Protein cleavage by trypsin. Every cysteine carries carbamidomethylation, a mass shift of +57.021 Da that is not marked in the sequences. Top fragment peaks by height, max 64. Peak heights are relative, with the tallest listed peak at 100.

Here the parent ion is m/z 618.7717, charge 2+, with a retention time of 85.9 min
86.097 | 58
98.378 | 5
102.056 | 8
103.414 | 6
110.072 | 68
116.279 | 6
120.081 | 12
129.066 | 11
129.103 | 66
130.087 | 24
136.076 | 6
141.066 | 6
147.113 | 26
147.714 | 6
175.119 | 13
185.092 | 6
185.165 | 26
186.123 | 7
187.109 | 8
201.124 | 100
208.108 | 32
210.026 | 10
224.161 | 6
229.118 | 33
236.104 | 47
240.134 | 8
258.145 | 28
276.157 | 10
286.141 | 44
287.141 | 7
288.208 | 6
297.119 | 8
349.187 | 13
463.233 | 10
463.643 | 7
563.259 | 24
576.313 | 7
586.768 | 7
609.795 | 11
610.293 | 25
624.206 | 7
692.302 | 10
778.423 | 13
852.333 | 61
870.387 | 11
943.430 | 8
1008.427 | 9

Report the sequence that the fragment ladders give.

With m/z 618.7717 and charge 2+, the precursor has a neutral mass of 1235.529 Da.

y-ion series, C-terminus onward, starting at 19.018 (water plus a proton):
y1 175.119: +156.101 = R
y2 288.208: +113.089 = L/I
y4 563.259: +275.051 = a gap that may be C(+57.02) + D (this step gives no order)
y5 692.302: +129.043 = E
y6 852.333: +160.031 = C(+57.02)
y 1008.427: +156.094 = a gap that may be R, or G + V (this step gives no order)
How far from the last y ion to MH+? 228.11 = a gap that may be D + L/I, or E + V, or M + P (this step gives no order)

b series, reading in from the N-terminus, initial value a proton (1.007):
b2 229.118: +228.111 = a gap that may be D + L/I, or E + V, or M + P (this step gives no order)
b3 286.141: +57.023 = G

Given the precursor mass, the b ion at 286.141 and the y ion at 852.333 break bonds that are 99.07 apart: V

These steps get as far as [gap 228.111]GVCE[gap 275.051]LR, leaving the gaps open. L = Leu or Ile.

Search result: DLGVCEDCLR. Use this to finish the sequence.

DL accounts for the 228.111 gap (calc. 228.111).
DC[+57.0215] accounts for the 275.051 gap (calc. 275.058).
Calculated mass 1235.527 Da; observed 1235.529 Da.

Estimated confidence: confident
What each peak is: L/I immonium = 86.097 | E immonium = 102.056 | y1 = 175.119 | a2 = 201.124 | b2 = 229.118 | a3 = 258.145 | b3 = 286.141 | y2 = 288.208 | y4 = 563.259 | y5 = 692.302 | y6 = 852.333 | y8 = 1008.427